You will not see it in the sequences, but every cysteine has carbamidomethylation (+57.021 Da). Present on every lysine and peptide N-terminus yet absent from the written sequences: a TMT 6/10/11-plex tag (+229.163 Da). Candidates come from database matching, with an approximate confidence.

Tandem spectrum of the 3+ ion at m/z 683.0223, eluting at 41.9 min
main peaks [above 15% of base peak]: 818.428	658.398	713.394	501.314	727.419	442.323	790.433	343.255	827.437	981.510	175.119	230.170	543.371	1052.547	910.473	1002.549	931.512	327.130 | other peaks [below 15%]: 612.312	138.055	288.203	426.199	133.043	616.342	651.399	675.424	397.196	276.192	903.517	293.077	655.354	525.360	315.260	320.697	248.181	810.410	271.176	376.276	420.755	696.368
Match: LVTDCIAAM(+15.99)NPDNVLR, probability 0.99
Mods: oxidation on M9; Chemical formula: C83[13C]4H148N23[15N]O28S2; Calculated mass: 2046.0441 Da; Mass error: +0.5 ppm; Intensity explained: 82%; Bond coverage: 13 of 15; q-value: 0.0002; Taxon: Rattus norvegicus; Observed mass: 2046.045 Da
Explained peaks: 175.119 (y1); 288.203 (y2); 501.314 (y4); 616.342 (y5); 713.394 (y6); 827.437 (y7); 343.255 (b1); 442.323 (b2); 543.371 (b3); 658.398 (b4); 818.428 (b5); 931.512 (b6); 1002.549 (b7); 271.176 (y2-NH3); 696.368 (y6-NH3); 810.410 (y7-NH3); 910.473 (y8-CH4SO); 981.510 (y9-CH4SO); 1052.547 (y10-CH4SO); 525.360 (b3-H2O); 315.260 (a1); 790.433 (a5); 903.517 (a6); 327.130 (int. NPD); 426.199 (int. PDNV); 133.043 (imm C(cam)); 230.170 (cleaved tag)

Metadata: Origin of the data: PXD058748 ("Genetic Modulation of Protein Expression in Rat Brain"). Sampled organism(s): Rattus norvegicus. Proteins were cut into peptides with trypsin. Precursors were fragmented using HCD; instrument: Orbitrap Fusion.